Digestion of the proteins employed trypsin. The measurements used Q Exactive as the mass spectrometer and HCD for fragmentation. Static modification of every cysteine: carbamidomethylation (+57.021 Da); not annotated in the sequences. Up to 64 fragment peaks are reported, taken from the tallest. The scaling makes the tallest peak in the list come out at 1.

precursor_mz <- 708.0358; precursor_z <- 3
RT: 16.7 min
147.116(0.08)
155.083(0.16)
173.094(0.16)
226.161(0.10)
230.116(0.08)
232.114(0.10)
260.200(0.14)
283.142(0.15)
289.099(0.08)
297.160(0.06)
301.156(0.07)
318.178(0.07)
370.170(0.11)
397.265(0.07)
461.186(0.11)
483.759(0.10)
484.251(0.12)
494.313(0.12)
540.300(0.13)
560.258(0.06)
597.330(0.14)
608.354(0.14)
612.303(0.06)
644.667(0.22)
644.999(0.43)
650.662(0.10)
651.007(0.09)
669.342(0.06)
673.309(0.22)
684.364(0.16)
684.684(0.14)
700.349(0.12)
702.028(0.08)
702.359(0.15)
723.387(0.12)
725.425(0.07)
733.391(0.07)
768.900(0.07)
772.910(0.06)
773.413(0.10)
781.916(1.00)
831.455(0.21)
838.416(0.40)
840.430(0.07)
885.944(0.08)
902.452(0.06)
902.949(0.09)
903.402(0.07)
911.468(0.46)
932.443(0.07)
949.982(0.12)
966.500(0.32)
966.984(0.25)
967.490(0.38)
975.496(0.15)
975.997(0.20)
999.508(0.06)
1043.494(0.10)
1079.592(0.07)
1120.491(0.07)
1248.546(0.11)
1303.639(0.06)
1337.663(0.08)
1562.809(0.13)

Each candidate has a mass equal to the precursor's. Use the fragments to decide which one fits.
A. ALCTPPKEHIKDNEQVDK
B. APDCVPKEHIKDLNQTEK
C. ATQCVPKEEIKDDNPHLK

Answer: C

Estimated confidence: 0.99
Labelled peaks:
147.116,y1
155.083,b2-H2O
173.094,b2
230.116,int(TQ)
260.200,y2
283.142,b3-H2O
289.099,int(QC)
301.156,b3
397.265,y3
461.186,b4
483.759,y8(2+)
494.313,y4
540.300,y9(2+)
560.258,b5
597.330,int(PKEEI)
608.354,y5
669.342,y11(2+)
700.349,b12(2+)
702.028,precursor-H2O(3+)
702.359,precursor-NH3(3+)
723.387,y6
725.425,int(PKEEIK)
733.391,y12(2+)
772.910,y13-H2O(2+)
773.413,y13-NH3(2+)
781.916,y13(2+)
831.455,y14(2+)
838.416,y7
902.452,y15-H2O(2+)
902.949,y15-NH3(2+)
911.468,y15(2+)
966.500,y8
966.984,y16-NH3(2+)
967.490,y16-NH3(2+)+i
975.496,y16(2+)
975.997,y16(2+)+i
1043.494,b9
1079.592,y9
1337.663,y11
1562.809,y13